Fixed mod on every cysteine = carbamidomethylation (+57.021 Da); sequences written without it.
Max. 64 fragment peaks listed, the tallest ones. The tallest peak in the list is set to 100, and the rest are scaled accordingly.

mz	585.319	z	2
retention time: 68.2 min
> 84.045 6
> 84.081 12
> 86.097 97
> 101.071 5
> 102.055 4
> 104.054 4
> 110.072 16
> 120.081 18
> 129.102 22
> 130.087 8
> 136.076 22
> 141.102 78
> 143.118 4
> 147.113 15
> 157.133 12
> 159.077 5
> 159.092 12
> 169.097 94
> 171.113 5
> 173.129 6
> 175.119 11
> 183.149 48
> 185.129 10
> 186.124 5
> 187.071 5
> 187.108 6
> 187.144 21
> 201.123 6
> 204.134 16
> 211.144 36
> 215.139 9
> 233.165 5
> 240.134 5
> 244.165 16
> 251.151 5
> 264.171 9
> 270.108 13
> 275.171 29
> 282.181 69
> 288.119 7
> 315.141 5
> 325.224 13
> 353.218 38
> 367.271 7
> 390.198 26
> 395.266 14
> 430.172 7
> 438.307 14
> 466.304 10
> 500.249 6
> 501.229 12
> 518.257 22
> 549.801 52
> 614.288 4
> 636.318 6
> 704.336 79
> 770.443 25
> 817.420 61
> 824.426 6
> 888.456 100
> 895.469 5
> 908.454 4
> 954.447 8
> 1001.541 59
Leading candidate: APLALWQDAGK [secure]
Mods: none | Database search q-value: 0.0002 | Observed mass: 1168.623 Da
Fragment ions:
- y1, 147.11
- y2, 204.13
- y3, 275.17
- y4, 390.20
- y5, 518.26
- y6, 704.34
- y7, 817.42
- y8, 888.46
- y9, 1001.54
- y10²⁺, 549.80
- b2, 169.10
- b3, 282.18
- b4, 353.22
- b5, 466.30
- b8, 895.47
- y1-H2O, 129.10
- y1-NH3, 130.09
- y2-H2O, 186.12
- y2-NH3, 187.11
- y5-H2O, 500.25
- y5-NH3, 501.23
- b3-H2O, 264.17
- a2, 141.10
- a4, 325.22
- a5, 438.31
- internal LA-CO, 157.13
- internal DA-CO, 159.08
- internal PL-CO, 183.15
- internal LA, 185.13
- internal DA, 187.07
- internal PL, 211.14
- internal PLAL, 395.27
- internal WQD, 430.17
- imm. Q-NH3, 84.05
- imm. K-NH3, 84.08
- imm. L/I, 86.10
- imm. Q, 101.07
- imm. W, 159.09

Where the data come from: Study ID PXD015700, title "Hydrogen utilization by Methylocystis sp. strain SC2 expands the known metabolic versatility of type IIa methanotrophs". The sample comes from Methylocystis hydrogenophila. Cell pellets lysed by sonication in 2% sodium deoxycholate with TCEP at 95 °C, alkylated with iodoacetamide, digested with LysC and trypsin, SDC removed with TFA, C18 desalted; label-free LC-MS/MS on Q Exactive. Conditions of this sample: strain: SC2; material: cells. The proteins had been digested by trypsin. The peptides were measured on Q Exactive.